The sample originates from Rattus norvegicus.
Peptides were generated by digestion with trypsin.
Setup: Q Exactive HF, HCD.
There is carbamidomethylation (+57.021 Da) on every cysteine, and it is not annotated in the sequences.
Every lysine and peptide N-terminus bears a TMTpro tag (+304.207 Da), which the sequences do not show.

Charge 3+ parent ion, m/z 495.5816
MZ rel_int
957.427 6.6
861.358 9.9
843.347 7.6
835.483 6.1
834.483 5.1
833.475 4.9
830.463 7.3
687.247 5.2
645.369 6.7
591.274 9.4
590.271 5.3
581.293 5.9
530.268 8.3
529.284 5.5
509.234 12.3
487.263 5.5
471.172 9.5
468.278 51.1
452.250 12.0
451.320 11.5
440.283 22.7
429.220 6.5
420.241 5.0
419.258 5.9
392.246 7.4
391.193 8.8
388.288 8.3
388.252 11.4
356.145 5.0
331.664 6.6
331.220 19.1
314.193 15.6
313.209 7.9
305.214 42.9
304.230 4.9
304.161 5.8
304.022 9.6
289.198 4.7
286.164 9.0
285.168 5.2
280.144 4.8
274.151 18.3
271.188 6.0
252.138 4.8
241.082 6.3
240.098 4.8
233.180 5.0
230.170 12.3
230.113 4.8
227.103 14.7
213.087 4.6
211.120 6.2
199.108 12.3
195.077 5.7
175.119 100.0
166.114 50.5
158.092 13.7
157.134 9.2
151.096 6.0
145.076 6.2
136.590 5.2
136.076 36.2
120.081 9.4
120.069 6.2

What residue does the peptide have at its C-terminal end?
R = arginine.

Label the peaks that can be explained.
y1 +R = 175.119; y2 +R = 331.220; y2²⁺ = 166.114; y4²⁺ +TD = 274.151; y5²⁺ +D = 331.664; y8²⁺ +PEE = 509.234; b1 +Y = 468.278; y1-NH3 = 158.092; y2-H2O = 313.209; y2-NH3 = 314.193; y3-NH3 = 429.220; y4-H2O = 529.284; y4-NH3 = 530.268; a1 = 440.283; int(PE-CO) = 199.108; int(PE) = 227.103; int(PEE) = 356.145; int(PEED) = 471.172; int(PEEDTD) = 687.247; immonium Y = 136.076; intact tag = 305.214

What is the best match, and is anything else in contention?
* YPEEDTDRR	very strong, 99%

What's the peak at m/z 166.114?
The peak at m/z 166.114 is y2²⁺: the last 2 residues (RR), charge 2+.

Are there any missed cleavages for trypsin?
1 skipped, after R8.

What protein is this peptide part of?
Ketohexokinase (Khk, Q02974), residues 23 to 31.

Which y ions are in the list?
y1, y2, y4, y5 and y8.